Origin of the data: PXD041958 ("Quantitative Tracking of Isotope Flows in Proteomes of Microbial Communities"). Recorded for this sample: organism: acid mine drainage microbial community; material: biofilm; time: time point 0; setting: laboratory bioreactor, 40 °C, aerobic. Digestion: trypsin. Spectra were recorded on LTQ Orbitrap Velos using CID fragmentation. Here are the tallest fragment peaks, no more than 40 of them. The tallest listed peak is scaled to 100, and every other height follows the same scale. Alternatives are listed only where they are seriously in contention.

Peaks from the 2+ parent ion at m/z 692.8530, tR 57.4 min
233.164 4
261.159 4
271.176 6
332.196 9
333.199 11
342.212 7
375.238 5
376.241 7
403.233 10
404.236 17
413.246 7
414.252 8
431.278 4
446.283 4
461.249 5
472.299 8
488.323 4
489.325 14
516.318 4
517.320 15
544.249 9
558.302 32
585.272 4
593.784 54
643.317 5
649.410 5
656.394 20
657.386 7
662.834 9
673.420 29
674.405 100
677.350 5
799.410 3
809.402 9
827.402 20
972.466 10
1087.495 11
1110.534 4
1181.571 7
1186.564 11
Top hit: VVVDYNHPWAGK
Certainty: 0.99
Error: -1.5 ppm
Intensity explained: 36%
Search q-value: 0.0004
Measured neutral mass: 1383.691 Da
Order taken from the database: N6-H7, G11-K12
Peak annotations:
233.164 4 ?
261.159 4 ?
271.176 6 ?
332.196 9 ?
333.199 11 ?
342.212 7 ?
375.238 5 ?
376.241 7 ?
403.233 10 ?
404.236 17 ?
413.246 7 ?
414.252 8 ?
431.278 4 ?
446.283 4 ?
461.249 5 y4
472.299 8 ?
488.323 4 ?
489.325 14 ?
516.318 4 ?
517.320 15 ?
544.249 9 y9 2+
558.302 32 y5
585.272 4 y10-NH3 2+
593.784 54 y10 2+
643.317 5 y11 2+
649.410 5 ?
656.394 20 ?
657.386 7 ?
662.834 9 ?
673.420 29 ?
674.405 100 ?
677.350 5 ?
799.410 3 a7
809.402 9 y7
827.402 20 b7
972.466 10 y8
1087.495 11 y9
1110.534 4 b9
1181.571 7 b10
1186.564 11 y10